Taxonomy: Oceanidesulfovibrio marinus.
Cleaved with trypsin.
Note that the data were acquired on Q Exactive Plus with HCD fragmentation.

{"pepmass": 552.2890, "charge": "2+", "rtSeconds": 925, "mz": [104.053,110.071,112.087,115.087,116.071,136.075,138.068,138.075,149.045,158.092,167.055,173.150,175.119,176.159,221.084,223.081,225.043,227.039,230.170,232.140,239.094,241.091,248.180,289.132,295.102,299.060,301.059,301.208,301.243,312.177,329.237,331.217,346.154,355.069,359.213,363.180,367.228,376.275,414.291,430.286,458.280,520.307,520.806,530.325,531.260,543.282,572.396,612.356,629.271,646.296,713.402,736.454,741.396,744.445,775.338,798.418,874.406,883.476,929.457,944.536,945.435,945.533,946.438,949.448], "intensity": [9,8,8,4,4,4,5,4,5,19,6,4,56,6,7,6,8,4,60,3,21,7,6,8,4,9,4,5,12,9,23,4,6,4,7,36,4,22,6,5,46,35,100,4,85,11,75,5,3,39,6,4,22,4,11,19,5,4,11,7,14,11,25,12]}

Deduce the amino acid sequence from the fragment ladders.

Precursor at m/z 552.2890 and 2+, hence neutral mass 1102.563 Da.

y ions: C-terminus first, starting mass water plus a proton (19.018):
y1 175.119: +156.101 = R
y3 363.180: +188.061 = a mass that would fit G + M, or S + T
y? 646.296: +283.116 = a mass that would fit P + W
y? 775.338: +129.042 = E
Subtracting the last y ion from MH+: 328.23 = V with the terminal +229.16

Reading the b ions from the N-terminus, with a proton (1.007) as the start:
b1 329.237: +328.230 = V with the terminal +229.16
b2 458.280: +129.043 = E
b4 612.356: +154.076 = a mass that would fit G + P
b5 741.396: +129.040 = E
b6 798.418: +57.022 = G
b7 929.457: +131.039 = M
MH+ less water exceeds the last b ion by 156.10, corresponding to R

The steps fix (tmt)-VE(154.076 Da)EGMR, where a mass stands for residues that they leave open.

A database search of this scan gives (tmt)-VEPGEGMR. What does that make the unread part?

Gap 154.076 -> PG (154.074)
Whole peptide: calculated 1102.564 Da, measured 1102.563.

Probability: 0.99
Annotated peaks:
* 230.17 = cleaved tag
* 175.12 = y1
* 458.28 = b2
* 646.30 = y6
* 363.18 = y3
* 329.24 = b1
* 741.40 = b5
* 798.42 = b6
* 158.09 = y1-NH3
* 301.24 = a1
* 543.28 = prec-H2O^2
* 929.46 = b7
* 775.34 = y7
* 104.05 = Imm-M
* 112.09 = Imm-R-NH3
* 289.13 = y2-NH3
* 713.40 = a5
* 346.15 = y3-NH3
* 612.36 = b4
* 430.29 = a2
* 629.27 = y6-NH3